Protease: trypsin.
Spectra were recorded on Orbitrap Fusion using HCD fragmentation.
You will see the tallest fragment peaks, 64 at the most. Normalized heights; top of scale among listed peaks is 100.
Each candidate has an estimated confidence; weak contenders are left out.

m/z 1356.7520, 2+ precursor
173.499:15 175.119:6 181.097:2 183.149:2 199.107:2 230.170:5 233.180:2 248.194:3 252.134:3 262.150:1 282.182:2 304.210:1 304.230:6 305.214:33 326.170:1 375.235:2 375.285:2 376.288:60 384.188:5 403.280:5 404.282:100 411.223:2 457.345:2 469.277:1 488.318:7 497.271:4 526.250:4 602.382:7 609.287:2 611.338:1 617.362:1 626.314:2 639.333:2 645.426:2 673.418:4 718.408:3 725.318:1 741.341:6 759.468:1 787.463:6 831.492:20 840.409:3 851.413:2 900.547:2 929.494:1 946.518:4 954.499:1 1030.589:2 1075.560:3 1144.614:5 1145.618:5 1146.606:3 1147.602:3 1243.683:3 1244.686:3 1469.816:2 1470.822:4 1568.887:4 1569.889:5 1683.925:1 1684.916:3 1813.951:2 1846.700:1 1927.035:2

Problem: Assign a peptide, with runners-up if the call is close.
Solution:
#1 [+304.2071]-VPTANLEDVLPLAEDLTEILSR	99%

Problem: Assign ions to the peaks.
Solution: [(175.119, "y1+"), (181.097, "internal-PT-H2O"), (199.107, "internal-PT"), (262.150, "y2+"), (282.182, "internal-PLA"), (305.214, "intact tag"), (375.235, "y3+"), (376.288, "a1+"), (384.188, "internal-PTAN"), (404.282, "b1+"), (411.223, "internal-PLAE"), (488.318, "y4+"), (497.271, "internal-PTANL"), (526.250, "internal-PLAED"), (602.382, "b3+"), (617.362, "y5+"), (626.314, "internal-PTANLE"), (639.333, "internal-PLAEDL"), (645.426, "a4+"), (673.418, "b4+"), (718.408, "y6+"), (759.468, "a5+"), (787.463, "b5+"), (831.492, "y7+"), (900.547, "b6+"), (929.494, "y8-NH3+"), (946.518, "y8+"), (1075.560, "y9+"), (1144.614, "b8+"), (1145.618, "b8+ M+1"), (1146.606, "y10+"), (1147.602, "y10+ M+1"), (1243.683, "b9+"), (1244.686, "b9+ M+1"), (1469.816, "y13+"), (1568.887, "y14+"), (1569.889, "y14+ M+1"), (1683.925, "y15+")]

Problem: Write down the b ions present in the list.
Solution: b1, b3, b4, b5, b6, b8 and b9.

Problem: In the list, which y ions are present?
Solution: y1, y2, y3, y4, y5, y6, y7, y8, y9, y10, y13, y14 and y15.

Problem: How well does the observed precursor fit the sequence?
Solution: The calculated m/z comes out at 1356.7532, for an error of -0.9 ppm.

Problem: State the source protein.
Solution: Vitamin D-binding protein (Gc, P04276), residues 243 to 264.